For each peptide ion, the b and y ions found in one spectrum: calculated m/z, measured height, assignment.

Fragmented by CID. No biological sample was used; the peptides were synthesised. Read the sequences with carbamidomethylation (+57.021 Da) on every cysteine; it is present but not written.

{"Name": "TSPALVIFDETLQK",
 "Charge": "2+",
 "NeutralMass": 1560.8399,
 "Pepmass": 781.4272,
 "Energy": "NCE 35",
 "mz": [275.171, 286.140, 357.177, 388.255, 470.261, 489.303, 569.329, 618.346, 638.861, 682.413, 687.387, 730.903, 733.373, 829.482, 880.441, 944.509, 993.525, 1073.551, 1092.594, 1174.599, 1205.678, 1276.715, 1287.683, 1373.767, 1415.742],
 "int": [1, 1, 1, 3, 9, 8, 18, 5, 1, 13, 100, 2, 20, 6, 35, 4, 42, 5, 24, 4, 6, 1, 4, 2, 9],
 "annotation": ["y(2)", "b(3)", "b(4)", "y(3)", "b(5)", "y(4)", "b(6)", "y(5)", "y(11)²⁺", "b(7)", "y(12)²⁺", "y(13)²⁺", "y(6)", "b(8)", "y(7)", "b(9)", "y(8)", "b(10)", "y(9)", "b(11)", "y(10)", "y(11)", "b(12)", "y(12)", "b(13)"]}

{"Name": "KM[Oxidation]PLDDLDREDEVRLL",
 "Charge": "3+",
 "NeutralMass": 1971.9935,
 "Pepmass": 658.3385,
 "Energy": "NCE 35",
 "mz": [201.147, 245.186, 250.681, 276.138, 301.154, 315.203, 373.190, 401.287, 415.210, 437.237, 486.274, 500.355, 515.288, 550.774, 572.801, 601.301, 615.295, 629.344, 629.398, 672.809, 686.857, 716.328, 737.330, 744.370, 744.425, 786.864, 800.912, 829.412, 849.439, 864.915, 873.468, 921.457, 922.957, 944.439, 1029.569, 1100.541, 1144.596, 1257.680, 1372.707],
 "int": [1, 1, 1, 2, 1, 1, 1, 1, 1, 1, 1, 6, 4, 1, 1, 6, 11, 23, 23, 2, 13, 3, 3, 6, 6, 1, 5, 1, 100, 2, 1, 4, 29, 1, 1, 1, 1, 1, 1],
 "annotation": ["y(3)²⁺", "y(2)", "y(4)²⁺", "b(2)", "b(5)²⁺", "y(5)²⁺", "b(3)", "y(3)", "b(7)²⁺", "y(7)²⁺", "b(4)", "y(4)", "y(8)²⁺", "b(9)²⁺", "y(9)²⁺", "b(5)", "b(10)²⁺", "y(10)²⁺", "y(5)", "b(11)²⁺", "y(11)²⁺", "b(6)", "b(12)²⁺", "y(12)²⁺", "y(6)", "b(13)²⁺", "y(13)²⁺", "b(7)", "y(14)²⁺", "b(14)²⁺", "y(7)", "b(15)²⁺", "y(15)²⁺", "b(8)", "y(8)", "b(9)", "y(9)", "y(10)", "y(11)"]}

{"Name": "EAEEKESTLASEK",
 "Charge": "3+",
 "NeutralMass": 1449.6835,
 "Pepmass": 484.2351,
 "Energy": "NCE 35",
 "mz": [147.113, 182.097, 201.087, 217.616, 274.158, 276.155, 294.137, 324.682, 330.130, 358.659, 363.187, 368.198, 432.719, 434.225, 452.698, 459.172, 496.767, 509.240, 544.759, 547.309, 561.288, 587.267, 588.275, 625.809, 648.356, 652.796, 661.328, 716.310, 735.388, 803.342, 864.431, 904.389, 992.526, 1121.568],
 "int": [1, 1, 1, 2, 16, 1, 1, 7, 1, 1, 20, 4, 1, 100, 2, 1, 11, 3, 1, 32, 12, 1, 1, 10, 11, 1, 1, 1, 5, 1, 1, 1, 1, 1],
 "annotation": ["y(1)", "y(3)²⁺", "b(2)", "y(4)²⁺", "y(5)²⁺", "y(2)", "b(5)²⁺", "y(6)²⁺", "b(3)", "b(6)²⁺", "y(3)", "y(7)²⁺", "y(8)²⁺", "y(4)", "b(8)²⁺", "b(4)", "y(9)²⁺", "b(9)²⁺", "b(10)²⁺", "y(5)", "y(10)²⁺", "b(5)", "b(11)²⁺", "y(11)²⁺", "y(6)", "b(12)²⁺", "y(12)²⁺", "b(6)", "y(7)", "b(7)", "y(8)", "b(8)", "y(9)", "y(10)"]}

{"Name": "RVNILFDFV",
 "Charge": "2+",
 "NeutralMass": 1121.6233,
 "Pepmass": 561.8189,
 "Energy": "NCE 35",
 "mz": [242.156, 256.177, 265.155, 370.220, 372.232, 380.182, 429.745, 483.304, 503.279, 527.250, 596.388, 640.334, 743.456, 753.418, 858.483, 867.461, 1005.552],
 "int": [1, 1, 16, 3, 4, 13, 23, 20, 100, 20, 41, 12, 43, 2, 63, 1, 18],
 "annotation": ["b(4)²⁺", "b(2)", "y(2)", "b(3)", "b(6)²⁺", "y(3)", "b(7)²⁺", "b(4)", "b(8)²⁺", "y(4)", "b(5)", "y(5)", "b(6)", "y(6)", "b(7)", "y(7)", "b(8)"]}

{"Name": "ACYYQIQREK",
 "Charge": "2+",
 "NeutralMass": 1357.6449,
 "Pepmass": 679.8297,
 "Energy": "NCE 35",
 "mz": [232.075, 276.155, 337.203, 395.138, 401.233, 432.257, 482.764, 542.256, 558.202, 560.315, 564.296, 644.311, 673.399, 686.260, 799.344, 801.458, 927.403, 964.521, 1083.504, 1127.584, 1212.547],
 "int": [16, 18, 1, 29, 2, 39, 10, 18, 14, 54, 100, 56, 44, 5, 15, 57, 5, 55, 25, 39, 33],
 "annotation": ["b(2)", "y(2)", "y(5)²⁺", "b(3)", "y(6)²⁺", "y(3)", "y(7)²⁺", "b(8)²⁺", "b(4)", "y(4)", "y(8)²⁺", "y(9)²⁺", "y(5)", "b(5)", "b(6)", "y(6)", "b(7)", "y(7)", "b(8)", "y(8)", "b(9)"]}